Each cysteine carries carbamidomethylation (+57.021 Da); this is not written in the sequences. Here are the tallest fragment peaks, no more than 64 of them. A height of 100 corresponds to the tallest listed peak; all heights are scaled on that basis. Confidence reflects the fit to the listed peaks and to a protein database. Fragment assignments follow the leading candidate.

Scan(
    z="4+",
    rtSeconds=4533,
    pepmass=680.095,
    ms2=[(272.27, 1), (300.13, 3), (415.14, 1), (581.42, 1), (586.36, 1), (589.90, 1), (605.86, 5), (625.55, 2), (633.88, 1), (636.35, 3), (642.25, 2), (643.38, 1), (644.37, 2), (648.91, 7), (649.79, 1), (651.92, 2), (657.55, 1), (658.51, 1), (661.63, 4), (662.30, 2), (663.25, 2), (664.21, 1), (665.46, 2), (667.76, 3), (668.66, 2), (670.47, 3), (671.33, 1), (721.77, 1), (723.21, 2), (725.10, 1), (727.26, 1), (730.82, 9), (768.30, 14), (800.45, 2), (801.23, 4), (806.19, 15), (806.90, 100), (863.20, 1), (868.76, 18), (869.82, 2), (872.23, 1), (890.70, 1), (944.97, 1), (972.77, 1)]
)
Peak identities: y17+++ = 730.82, y18+++ +L = 768.30, y19+++ +D = 806.90, y20+++ +W = 868.76, b2+ +IW = 300.13, y10-H2O++ = 663.25
Best hit: IWDLNMENR(+6.02)PVETYQVHEYLR(+6.02) [secure]
PTMs: a heavy SILAC label on R9 and a heavy SILAC label on R21; Monoisotopic mass: 2716.3470 Da; Share of listed intensity explained: 63%; Bond coverage: 4 of 20; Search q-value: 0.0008

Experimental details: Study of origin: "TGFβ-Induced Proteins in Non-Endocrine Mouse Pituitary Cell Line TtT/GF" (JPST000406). The sample was prepared from Mus musculus. Recorded for this sample: strain: TtT/GF; material: cultured cells; silac mix: vehicle (light) and SB431542 TGFβ receptor I inhibitor (heavy); fraction: fraction 5. The protease here was trypsin. The peptides were measured on LTQ Orbitrap. Expect fragment mass errors of up to 0.5 m/z.